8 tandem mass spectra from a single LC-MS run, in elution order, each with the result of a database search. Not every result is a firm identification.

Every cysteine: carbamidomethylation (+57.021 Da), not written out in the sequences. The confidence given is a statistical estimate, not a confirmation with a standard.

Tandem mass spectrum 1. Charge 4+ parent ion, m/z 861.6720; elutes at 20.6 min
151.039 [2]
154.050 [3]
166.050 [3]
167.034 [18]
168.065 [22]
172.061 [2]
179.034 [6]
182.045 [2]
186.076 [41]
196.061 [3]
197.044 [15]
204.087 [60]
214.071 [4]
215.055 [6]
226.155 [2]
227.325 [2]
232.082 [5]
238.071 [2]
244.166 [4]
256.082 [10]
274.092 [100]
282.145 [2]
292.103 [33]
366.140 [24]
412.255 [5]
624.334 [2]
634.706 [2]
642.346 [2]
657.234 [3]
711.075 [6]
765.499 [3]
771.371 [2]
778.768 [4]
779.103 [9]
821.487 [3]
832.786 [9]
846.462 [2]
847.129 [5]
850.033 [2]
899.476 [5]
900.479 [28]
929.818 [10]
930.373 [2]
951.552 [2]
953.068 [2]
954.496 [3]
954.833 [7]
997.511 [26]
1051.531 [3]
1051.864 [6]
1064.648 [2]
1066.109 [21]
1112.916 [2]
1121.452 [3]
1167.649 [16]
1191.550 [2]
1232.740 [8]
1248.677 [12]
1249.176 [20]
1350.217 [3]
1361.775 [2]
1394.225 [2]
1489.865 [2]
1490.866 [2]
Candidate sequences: {"GTAPTTLKEPAPTTPKKPAPK with O-linked sugar of composition HexNAc2Hex2NeuAc2 (+1312.455 Da) (unlocalised)": "good"}
Peak assignments:
| m/z | ion |
|---|---|
| 168.065 | ox HexNAc-2H2O |
| 186.076 | ox HexNAc-H2O |
| 204.087 | ox HexNAc |
| 226.155 | y2-H2O |
| 244.166 | y2 |
| 274.092 | ox NeuAc-H2O |
| 292.103 | ox NeuAc |
| 366.140 | ox HexHexNAc |
| 412.255 | y4 |
| 624.334 | b7-H2O |
| 634.706 | y18³⁺ |
| 642.346 | b7 |
| 657.234 | ox HexHexNAcNeuAc |
| 711.075 | Y0³⁺ |
| 765.499 | y7 |
| 778.768 | Y1³⁺ |
| 779.103 | Y1³⁺ iso1 |
| 899.476 | b9 |
| 951.552 | y18²⁺ |
| 1064.648 | y10 |
| 1066.109 | Y0²⁺ |
| 1167.649 | Y1²⁺ |
| 1232.740 | y12 |
| 1361.775 | y13 |
| 1489.865 | y14 |
| 1490.866 | y14 iso1 |

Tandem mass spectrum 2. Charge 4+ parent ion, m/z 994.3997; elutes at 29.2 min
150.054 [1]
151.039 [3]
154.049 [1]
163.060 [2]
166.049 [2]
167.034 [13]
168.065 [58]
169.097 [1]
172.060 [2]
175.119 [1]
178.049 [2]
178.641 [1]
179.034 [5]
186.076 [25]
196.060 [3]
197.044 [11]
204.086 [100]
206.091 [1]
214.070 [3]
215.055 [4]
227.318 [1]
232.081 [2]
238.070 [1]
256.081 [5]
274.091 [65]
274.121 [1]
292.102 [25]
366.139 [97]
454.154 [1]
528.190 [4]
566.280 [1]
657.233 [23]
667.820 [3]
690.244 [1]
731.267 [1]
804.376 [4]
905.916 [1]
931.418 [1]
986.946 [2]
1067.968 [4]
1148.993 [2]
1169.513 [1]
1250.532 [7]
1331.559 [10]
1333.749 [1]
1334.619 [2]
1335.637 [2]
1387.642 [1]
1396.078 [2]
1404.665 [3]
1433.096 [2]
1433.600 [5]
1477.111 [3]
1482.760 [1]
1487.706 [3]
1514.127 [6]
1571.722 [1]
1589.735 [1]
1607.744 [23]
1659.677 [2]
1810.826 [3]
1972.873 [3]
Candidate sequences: unidentified

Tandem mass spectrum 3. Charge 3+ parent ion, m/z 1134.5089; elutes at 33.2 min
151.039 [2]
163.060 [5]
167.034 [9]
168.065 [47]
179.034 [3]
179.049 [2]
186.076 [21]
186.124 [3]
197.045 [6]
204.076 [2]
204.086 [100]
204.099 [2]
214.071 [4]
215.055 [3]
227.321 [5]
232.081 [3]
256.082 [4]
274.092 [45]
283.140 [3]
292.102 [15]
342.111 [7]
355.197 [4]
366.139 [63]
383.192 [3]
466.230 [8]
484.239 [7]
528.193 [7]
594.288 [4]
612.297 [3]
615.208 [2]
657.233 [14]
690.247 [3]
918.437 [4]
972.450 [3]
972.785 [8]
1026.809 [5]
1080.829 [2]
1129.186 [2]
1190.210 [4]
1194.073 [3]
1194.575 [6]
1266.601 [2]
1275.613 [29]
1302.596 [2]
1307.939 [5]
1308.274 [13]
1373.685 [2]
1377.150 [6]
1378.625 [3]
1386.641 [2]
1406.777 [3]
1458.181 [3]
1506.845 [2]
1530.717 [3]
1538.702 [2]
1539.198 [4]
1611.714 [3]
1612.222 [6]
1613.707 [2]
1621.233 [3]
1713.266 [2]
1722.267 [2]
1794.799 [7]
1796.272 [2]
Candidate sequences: unidentified

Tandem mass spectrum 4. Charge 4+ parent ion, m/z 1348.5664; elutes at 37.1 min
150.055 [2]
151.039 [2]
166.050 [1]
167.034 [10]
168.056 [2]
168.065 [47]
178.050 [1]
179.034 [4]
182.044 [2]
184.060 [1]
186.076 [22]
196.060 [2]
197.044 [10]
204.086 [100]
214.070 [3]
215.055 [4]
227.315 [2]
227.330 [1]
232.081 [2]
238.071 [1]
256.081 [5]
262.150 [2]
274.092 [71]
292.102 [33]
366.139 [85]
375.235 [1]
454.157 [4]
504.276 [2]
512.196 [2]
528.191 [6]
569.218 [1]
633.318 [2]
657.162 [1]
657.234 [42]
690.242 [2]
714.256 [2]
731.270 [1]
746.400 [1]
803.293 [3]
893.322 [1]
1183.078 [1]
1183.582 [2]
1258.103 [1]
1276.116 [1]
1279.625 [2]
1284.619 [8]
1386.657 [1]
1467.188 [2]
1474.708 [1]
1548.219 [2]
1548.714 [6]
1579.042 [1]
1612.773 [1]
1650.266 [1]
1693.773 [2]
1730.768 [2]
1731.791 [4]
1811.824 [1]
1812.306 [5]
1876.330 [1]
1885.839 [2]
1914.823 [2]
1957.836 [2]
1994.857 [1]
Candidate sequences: {"AALAAFNAQNNGSNFQLEEISR carrying about 3026 Da of N-glycan of unsettled composition": "good"}
Peak assignments:
| m/z | ion |
|---|---|
| 168.065 | ox HexNAc-2H2O |
| 186.076 | ox HexNAc-H2O |
| 204.086 | ox HexNAc |
| 262.150 | y2 |
| 366.139 | ox HexHexNAc |
| 375.235 | y3 |
| 504.276 | y4 |
| 512.196 | ox HexHexNAcFuc |
| 528.191 | ox Hex2HexNAc |
| 633.318 | y5 |
| 746.400 | y6 |
| 1183.078 | Y0²⁺ |
| 1183.582 | Y0²⁺ iso1 |
| 1279.625 | y11 |
| 1284.619 | Y1²⁺ |
| 1467.188 | Y3²⁺ |
| 1548.219 | Y4²⁺ |
| 1548.714 | Y4²⁺ iso1 |

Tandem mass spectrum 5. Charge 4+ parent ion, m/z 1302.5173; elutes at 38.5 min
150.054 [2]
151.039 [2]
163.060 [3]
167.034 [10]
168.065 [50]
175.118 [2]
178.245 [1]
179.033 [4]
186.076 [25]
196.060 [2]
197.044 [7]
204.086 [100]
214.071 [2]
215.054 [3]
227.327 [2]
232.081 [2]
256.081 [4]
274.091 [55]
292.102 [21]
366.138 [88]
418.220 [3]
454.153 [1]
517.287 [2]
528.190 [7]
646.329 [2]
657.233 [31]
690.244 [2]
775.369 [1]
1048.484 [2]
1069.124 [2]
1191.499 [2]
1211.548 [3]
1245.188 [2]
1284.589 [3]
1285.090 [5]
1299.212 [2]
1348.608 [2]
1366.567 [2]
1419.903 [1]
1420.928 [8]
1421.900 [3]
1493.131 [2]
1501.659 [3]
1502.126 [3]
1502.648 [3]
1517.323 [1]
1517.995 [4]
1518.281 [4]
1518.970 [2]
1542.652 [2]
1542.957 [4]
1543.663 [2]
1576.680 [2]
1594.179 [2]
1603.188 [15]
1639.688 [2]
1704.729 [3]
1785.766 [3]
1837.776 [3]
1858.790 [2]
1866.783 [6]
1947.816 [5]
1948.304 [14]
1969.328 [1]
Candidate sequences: {"EVSFLN(+2204.77)CSLDNGGCTHYCLEEVGWR": "good"}
Formula: C211H324N42O104S3
Calculated mass: 5206.0518 Da
Cleavages seen: 9 of 24
Peak assignments:
| m/z | ion |
|---|---|
| 168.065 | ox HexNAc-2H2O |
| 175.118 | y1 |
| 186.076 | ox HexNAc-H2O |
| 204.086 | ox HexNAc |
| 274.091 | ox NeuAc-H2O |
| 292.102 | ox NeuAc |
| 366.138 | ox HexHexNAc |
| 418.220 | y3 |
| 517.287 | y4 |
| 528.190 | ox Hex2HexNAc |
| 646.329 | y5 |
| 657.233 | ox HexHexNAcNeuAc |
| 775.369 | y6 |
| 1048.484 | y8 |
| 1069.124 | Y1³⁺ |
| 1211.548 | y9 |
| 1348.608 | y10 |
| 1603.188 | Y1²⁺ |
| 1704.729 | Y2²⁺ |
| 1837.776 | y15 |
| 1866.783 | Y4²⁺ |
| 1947.816 | Y5²⁺ |
| 1948.304 | Y5²⁺ iso1 |

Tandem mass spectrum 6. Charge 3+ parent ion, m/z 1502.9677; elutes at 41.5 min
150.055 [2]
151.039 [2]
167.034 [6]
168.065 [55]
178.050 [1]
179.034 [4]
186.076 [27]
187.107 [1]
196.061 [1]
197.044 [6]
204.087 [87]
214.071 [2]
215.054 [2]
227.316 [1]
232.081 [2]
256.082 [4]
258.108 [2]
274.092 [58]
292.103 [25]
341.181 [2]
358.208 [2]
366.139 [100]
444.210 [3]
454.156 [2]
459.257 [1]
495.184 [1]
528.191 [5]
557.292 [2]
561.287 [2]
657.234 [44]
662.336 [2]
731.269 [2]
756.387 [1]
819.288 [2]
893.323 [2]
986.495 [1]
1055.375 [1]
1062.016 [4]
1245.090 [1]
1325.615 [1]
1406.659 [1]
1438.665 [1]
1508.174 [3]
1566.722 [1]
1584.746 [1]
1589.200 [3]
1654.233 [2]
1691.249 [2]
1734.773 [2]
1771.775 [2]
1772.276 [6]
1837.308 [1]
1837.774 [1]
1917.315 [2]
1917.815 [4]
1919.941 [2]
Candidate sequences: {"SVQEIQATFFYFTPNK, glycosylated (about 2587 Da of glycan, composition uncertain)": "good"}
Peak assignments:
| m/z | ion |
|---|---|
| 168.065 | ox HexNAc-2H2O |
| 186.076 | ox HexNAc-H2O |
| 187.107 | b2 |
| 204.087 | ox HexNAc |
| 258.108 | int. QE |
| 274.092 | ox NeuAc-H2O |
| 292.103 | ox NeuAc |
| 341.181 | y3-NH3 |
| 358.208 | y3 |
| 366.139 | ox HexHexNAc |
| 444.210 | b4 |
| 459.257 | y4 |
| 528.191 | ox Hex2HexNAc |
| 557.292 | b5 |
| 657.234 | ox HexHexNAcNeuAc |
| 756.387 | b7 |
| 986.495 | b9-H2O |
| 1062.016 | Y1²⁺ |
| 1325.615 | Y4²⁺ |
| 1919.941 | Y0 |

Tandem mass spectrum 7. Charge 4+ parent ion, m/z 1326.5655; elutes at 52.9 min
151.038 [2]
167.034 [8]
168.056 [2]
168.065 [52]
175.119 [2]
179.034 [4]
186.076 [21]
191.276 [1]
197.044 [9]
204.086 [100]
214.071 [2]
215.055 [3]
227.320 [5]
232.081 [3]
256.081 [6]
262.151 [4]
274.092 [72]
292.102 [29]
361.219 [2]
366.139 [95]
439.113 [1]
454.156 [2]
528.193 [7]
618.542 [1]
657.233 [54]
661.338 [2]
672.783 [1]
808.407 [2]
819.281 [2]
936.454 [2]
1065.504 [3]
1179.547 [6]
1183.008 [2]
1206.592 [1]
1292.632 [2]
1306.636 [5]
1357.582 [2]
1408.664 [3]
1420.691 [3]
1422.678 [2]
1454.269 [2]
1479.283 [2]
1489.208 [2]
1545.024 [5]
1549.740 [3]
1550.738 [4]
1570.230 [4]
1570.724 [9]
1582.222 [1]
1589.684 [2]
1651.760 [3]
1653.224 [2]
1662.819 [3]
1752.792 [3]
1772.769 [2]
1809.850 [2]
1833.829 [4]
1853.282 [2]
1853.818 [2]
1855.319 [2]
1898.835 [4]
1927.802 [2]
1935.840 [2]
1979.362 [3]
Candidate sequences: {"MLNTSSLLEQLNEQFNWVSR carrying about 2894 Da of N-glycan of unsettled composition": "good"}
Peak assignments:
| m/z | ion |
|---|---|
| 168.065 | ox HexNAc-2H2O |
| 175.119 | y1 |
| 186.076 | ox HexNAc-H2O |
| 204.086 | ox HexNAc |
| 262.151 | y2 |
| 274.092 | ox NeuAc-H2O |
| 292.102 | ox NeuAc |
| 361.219 | y3 |
| 366.139 | ox HexHexNAc |
| 528.193 | ox Hex2HexNAc |
| 657.233 | ox HexHexNAcNeuAc |
| 661.338 | y5 |
| 808.407 | y6 |
| 936.454 | y7 |
| 1065.504 | y8 |
| 1179.547 | y9 |
| 1292.632 | y10 |
| 1306.636 | Y1²⁺ |
| 1420.691 | y11 |
| 1489.208 | Y3²⁺ |
| 1549.740 | y12 |
| 1550.738 | y12 iso1 |
| 1570.230 | Y4²⁺ |
| 1570.724 | Y4²⁺ iso1 |
| 1662.819 | y13 |

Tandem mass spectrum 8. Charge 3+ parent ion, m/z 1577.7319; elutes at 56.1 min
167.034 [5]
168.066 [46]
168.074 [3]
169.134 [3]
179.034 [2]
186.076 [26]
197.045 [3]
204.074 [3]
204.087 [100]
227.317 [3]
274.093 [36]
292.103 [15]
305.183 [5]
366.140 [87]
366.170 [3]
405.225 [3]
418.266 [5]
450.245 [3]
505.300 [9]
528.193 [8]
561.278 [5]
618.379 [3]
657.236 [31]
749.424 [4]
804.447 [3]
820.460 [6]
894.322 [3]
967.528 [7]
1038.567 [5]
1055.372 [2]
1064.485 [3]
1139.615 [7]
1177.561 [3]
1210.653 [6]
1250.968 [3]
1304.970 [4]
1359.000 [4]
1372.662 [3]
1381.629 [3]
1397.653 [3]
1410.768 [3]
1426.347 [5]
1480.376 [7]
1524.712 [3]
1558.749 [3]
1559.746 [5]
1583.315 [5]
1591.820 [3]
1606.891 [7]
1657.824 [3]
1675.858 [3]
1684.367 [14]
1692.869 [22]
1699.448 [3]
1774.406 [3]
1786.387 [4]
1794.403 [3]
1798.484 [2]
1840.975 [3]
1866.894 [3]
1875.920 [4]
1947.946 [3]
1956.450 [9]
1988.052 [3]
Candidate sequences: {"QLAHQSN(+1548.54)STNIFFSPVSIATAFAMLSLGTK selected as M+1": "good"}
Formula: C202H321N41O86S
Calculated mass: 4729.1726 Da
Cleavages seen: 15 of 29
Peak assignments:
| m/z | ion |
|---|---|
| 168.066 | ox HexNAc-2H2O |
| 186.076 | ox HexNAc-H2O |
| 204.087 | ox HexNAc |
| 274.093 | ox NeuAc-H2O |
| 292.103 | ox NeuAc |
| 305.183 | y3 |
| 366.140 | ox HexHexNAc |
| 418.266 | y4 |
| 450.245 | b4 |
| 505.300 | y5 |
| 528.193 | ox Hex2HexNAc |
| 561.278 | b5-NH3 |
| 618.379 | y6 |
| 657.236 | ox HexHexNAcNeuAc |
| 749.424 | y7 |
| 820.460 | y8 |
| 967.528 | y9 |
| 1038.567 | y10 |
| 1064.485 | b10-NH3 |
| 1139.615 | y11 |
| 1177.561 | b11-NH3 |
| 1210.653 | y12 |
| 1410.768 | y14 |
| 1606.891 | y16 |
| 1692.869 | Y1²⁺ |
| 1794.403 | Y2²⁺ |
| 1840.975 | y18 |
| 1956.450 | Y4²⁺ |
| 1988.052 | y19 |

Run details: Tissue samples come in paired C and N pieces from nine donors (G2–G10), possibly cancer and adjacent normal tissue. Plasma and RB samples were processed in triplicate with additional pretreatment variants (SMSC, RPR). Protein cleavage by trypsin. The method of fragmentation was HCD.